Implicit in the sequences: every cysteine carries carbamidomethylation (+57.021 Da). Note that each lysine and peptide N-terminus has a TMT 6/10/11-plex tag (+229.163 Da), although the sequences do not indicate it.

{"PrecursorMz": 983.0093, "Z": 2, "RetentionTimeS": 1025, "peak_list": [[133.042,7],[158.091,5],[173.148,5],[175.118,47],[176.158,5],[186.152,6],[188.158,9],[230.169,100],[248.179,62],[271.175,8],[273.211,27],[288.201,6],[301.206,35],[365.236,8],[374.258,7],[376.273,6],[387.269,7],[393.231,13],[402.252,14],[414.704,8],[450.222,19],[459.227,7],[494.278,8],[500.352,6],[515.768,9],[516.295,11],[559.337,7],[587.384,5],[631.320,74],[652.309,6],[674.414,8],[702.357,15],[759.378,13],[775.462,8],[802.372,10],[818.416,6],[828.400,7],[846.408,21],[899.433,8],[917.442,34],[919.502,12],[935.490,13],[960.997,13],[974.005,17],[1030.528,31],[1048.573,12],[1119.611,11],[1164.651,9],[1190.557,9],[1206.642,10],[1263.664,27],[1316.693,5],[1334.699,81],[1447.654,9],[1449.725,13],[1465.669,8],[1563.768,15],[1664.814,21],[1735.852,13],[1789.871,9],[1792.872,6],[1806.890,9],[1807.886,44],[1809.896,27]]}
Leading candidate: ATNDAGSALCTSSIVIR [99%]
Mods: only the fixed ones; Monoisotopic mass: 1964.0200 Da; Error: -8.1 ppm; Matched intensity: 70%; Backbone bonds with an ion: 16 of 16; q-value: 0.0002; Measured neutral mass: 1964.004 Da; Residues the ladder does not order: none
Labelled peaks:
intact tag: 230.17
y_13: 1334.70
b_4: 631.32
y_1: 175.12
b_1: 301.21
b_8: 917.44
b_9: 1030.53
a_1: 273.21
y_12: 1263.66
y_16: 1664.81
b_7: 846.41
prec-H2O++: 974.01
y_15: 1563.77
b_5: 702.36
b_2: 402.25
b_6: 759.38
y_8: 935.49
y_14: 1449.73
y_9: 1048.57
y_10: 1119.61
b_3: 516.30
y_11: 1206.64
b_13-H2O: 1447.65
b_10: 1190.56
y_2-NH3: 271.18
b_8-H2O: 899.43
y_7: 775.46
b_13: 1465.67
y_6: 674.41
imm C(cam): 133.04
y_3: 387.27
b_7-H2O: 828.40
a_2: 374.26
y_2: 288.20
y_4: 500.35
a_7: 818.42
y_5: 587.38
y_13-H2O: 1316.69
y_1-NH3: 158.09

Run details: Digestion enzyme: trypsin. Fragmentation method: HCD.